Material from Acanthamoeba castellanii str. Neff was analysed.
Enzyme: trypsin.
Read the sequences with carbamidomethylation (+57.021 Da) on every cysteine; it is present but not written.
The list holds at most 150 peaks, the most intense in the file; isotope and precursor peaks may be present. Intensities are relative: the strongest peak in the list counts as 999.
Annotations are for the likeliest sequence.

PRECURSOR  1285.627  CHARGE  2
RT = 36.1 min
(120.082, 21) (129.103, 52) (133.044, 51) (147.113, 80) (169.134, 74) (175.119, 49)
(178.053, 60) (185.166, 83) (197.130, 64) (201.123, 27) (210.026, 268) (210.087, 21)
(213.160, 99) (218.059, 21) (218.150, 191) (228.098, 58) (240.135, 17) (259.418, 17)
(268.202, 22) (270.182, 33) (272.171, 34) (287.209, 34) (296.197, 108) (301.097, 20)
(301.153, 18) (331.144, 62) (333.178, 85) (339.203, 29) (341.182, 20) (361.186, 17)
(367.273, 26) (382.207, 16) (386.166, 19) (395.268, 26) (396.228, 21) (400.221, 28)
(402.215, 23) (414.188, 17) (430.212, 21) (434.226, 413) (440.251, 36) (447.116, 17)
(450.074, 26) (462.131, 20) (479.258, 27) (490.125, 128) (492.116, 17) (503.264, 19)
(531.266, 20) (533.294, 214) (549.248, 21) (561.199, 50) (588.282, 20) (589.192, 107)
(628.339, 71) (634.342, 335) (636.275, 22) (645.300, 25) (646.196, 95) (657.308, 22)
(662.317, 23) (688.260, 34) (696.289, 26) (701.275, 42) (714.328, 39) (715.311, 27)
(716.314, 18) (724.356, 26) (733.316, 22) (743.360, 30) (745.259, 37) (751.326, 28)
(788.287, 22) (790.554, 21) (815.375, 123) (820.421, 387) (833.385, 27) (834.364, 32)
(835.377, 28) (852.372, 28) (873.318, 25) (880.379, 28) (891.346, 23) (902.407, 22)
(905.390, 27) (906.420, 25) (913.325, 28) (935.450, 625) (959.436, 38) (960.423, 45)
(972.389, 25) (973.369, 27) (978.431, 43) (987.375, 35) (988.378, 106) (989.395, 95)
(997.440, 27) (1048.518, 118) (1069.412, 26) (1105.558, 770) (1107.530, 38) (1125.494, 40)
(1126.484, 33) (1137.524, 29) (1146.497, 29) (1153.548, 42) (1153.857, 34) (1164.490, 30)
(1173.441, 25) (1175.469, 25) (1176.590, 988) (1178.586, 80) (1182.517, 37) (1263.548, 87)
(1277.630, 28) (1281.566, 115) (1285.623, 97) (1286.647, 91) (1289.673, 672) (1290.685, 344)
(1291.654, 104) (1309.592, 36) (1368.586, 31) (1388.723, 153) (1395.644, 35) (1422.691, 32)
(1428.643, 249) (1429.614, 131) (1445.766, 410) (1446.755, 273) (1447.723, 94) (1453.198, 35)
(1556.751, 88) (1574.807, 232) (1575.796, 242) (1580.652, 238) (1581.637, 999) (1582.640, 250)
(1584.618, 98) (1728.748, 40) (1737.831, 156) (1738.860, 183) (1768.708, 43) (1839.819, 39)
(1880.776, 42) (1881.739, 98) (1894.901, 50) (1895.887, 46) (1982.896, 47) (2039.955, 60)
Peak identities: 147.113: y1, 218.150: y2, 333.178: y3, 434.226: y4, 533.294: y5, 634.342: y6, 820.421: y7, 935.450: y8, 1105.558: y10, 1176.590: y11, 1289.673: y12, 1445.766: y14, 1574.807: y15, 213.160: b2, 270.182: b3, 430.212: b4, 531.266: b5, 588.282: b6, 833.385: b9, 1125.494: b11, 1182.517: b12, 1281.566: b13, 129.103: y1-H2O, 201.123: y2-NH3, 657.308: b7-H2O, 714.328: b8-H2O, 815.375: b9-H2O, 978.431: b10-H2O, 1164.490: b12-H2O, 185.166: a2, 402.215: a4, 503.264: a5, 1285.623: precursor^2, 218.059: internal GC, 331.144: internal LGC, 133.044: imm(C(cam)), 1290.685: y12+i
Candidate: VLGCTGSGTYEGVIAGIDWTVTDAK [high, 99%]
Mods: only the fixed ones | Formula: C112H176N28O39S | Theoretical neutral mass: 2569.2370 Da | Explained intensity: 48% | Taxon: Acanthamoeba castellanii | Precursor neutral mass: 2569.239 Da